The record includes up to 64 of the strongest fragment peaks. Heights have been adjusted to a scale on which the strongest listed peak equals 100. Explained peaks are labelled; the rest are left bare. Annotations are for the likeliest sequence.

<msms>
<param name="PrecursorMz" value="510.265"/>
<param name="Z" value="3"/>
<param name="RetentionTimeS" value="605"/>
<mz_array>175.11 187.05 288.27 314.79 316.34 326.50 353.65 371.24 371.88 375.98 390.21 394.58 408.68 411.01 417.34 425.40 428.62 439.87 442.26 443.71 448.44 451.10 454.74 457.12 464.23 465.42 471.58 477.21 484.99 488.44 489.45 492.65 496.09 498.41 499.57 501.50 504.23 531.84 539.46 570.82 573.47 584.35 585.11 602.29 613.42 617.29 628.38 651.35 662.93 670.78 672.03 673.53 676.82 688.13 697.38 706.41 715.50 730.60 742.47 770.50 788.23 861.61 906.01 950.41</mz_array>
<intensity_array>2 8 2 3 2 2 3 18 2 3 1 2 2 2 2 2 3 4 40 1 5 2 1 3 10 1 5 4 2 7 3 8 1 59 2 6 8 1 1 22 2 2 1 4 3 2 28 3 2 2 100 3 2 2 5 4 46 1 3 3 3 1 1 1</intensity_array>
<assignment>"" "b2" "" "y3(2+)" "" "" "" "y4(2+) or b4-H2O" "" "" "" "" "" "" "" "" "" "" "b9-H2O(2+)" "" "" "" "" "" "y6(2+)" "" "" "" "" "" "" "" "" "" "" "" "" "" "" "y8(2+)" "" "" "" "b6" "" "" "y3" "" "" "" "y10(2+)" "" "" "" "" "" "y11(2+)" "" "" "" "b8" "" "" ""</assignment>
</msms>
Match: VSSDNVADLHDK[+229.1629]
Estimated confidence: 99%
PTMs: a TMT 6/10/11-plex tag on K12
Molecular formula: C61[13C]4H106N17[15N]O24
Monoisotopic mass: 1527.7732 Da
Bonds covered: 6 of 11
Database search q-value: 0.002
Protein match: Proteasome subunit beta type-5 (Psmb5, O55234)
Residues: 246-257
Taxon: Mus musculus
Precursor neutral mass: 1527.773 Da

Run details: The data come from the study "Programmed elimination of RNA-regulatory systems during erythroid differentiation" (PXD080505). The study covers Homo sapiens and Mus musculus. The sample was digested using trypsin. The data were collected using CID fragmentation. The fragment scans are low resolution (about ±0.5 m/z).